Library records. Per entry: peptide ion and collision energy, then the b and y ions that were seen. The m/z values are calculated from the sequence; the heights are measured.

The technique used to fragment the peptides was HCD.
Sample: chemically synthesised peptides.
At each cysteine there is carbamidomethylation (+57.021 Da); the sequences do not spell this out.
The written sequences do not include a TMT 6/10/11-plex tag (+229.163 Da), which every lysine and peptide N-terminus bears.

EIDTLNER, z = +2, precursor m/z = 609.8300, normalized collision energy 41
-----
{175.119, 690} <y1>
{304.162, 100} <y2>
{359.213, 480} <b1>
{418.204, 70} <y3>
{472.297, 190} <b2>
{531.289, 70} <y4>
{587.324, 950} <b3>
{632.336, 1000} <y5>
{688.371, 630} <b4>
{747.363, 130} <y6>
{801.456, 200} <b5>
{860.447, 220} <y7>
{915.498, 140} <b6>
-----

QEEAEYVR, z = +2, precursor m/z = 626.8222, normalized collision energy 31
-----
{175.119, 750} <y1>
{358.229, 250} <b1>
{437.251, 500} <y3>
{487.271, 250} <b2>
{616.314, 375} <b3>
{637.330, 250} <y5>
{687.351, 125} <b4>
{766.373, 250} <y6>
{816.394, 1000} <b5>
{895.416, 250} <y7>
{979.457, 625} <b6>
{1078.525, 500} <b7>
-----

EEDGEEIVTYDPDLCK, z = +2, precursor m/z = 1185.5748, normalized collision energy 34
-----
{359.213, 100} <b1>
{376.276, 130} <y1>
{488.255, 80} <b2>
{536.306, 140} <y2>
{603.282, 400} <b3>
{649.390, 340} <y3>
{660.304, 40} <b4>
{764.417, 20} <y4>
{789.346, 130} <b5>
{861.470, 1000} <y5>
{918.389, 280} <b6>
{976.497, 110} <y6>
{1031.473, 220} <b7>
{1130.542, 160} <b8>
{1139.560, 50} <y7>
{1231.589, 50} <b9>
{1240.608, 100} <y8>
{1339.677, 60} <y9>
{1394.652, 20} <b10>
{1452.761, 20} <y10>
{1509.679, 140} <b11>
{1767.867, 10} <y13>
-----

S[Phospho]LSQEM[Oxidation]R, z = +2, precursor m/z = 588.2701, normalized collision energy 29
-----
{175.119, 410} <y1>
{322.154, 1000} <y2>
{397.169, 530} <b1>
{510.253, 120} <b2>
{597.285, 130} <b3>
{666.288, 200} <y5>
{725.343, 120} <b4>
{779.372, 290} <y6>
{854.386, 810} <b5>
{1001.421, 120} <b6>
-----

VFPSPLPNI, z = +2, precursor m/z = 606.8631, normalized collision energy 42
-----
{132.102, 20} <y1>
{246.145, 300} <y2>
{329.239, 680} <b1>
{343.198, 470} <y3>
{476.307, 1000} <b2>
{573.360, 60} <b3>
{660.392, 600} <b4>
{757.445, 30} <b5>
{870.529, 110} <b6>
-----

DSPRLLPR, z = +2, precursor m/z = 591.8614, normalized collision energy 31
-----
{175.119, 210} <y1>
{272.172, 100} <y2>
{345.197, 240} <b1>
{385.256, 20} <y3>
{419.767, 1000} <y7++>
{432.229, 30} <b2>
{456.279, 60} <b6++>
{498.340, 50} <y4>
{529.282, 20} <b3>
{685.383, 40} <b4>
{751.494, 40} <y6>
{838.526, 200} <y7>
{911.551, 60} <b6>
{1008.604, 80} <b7>
-----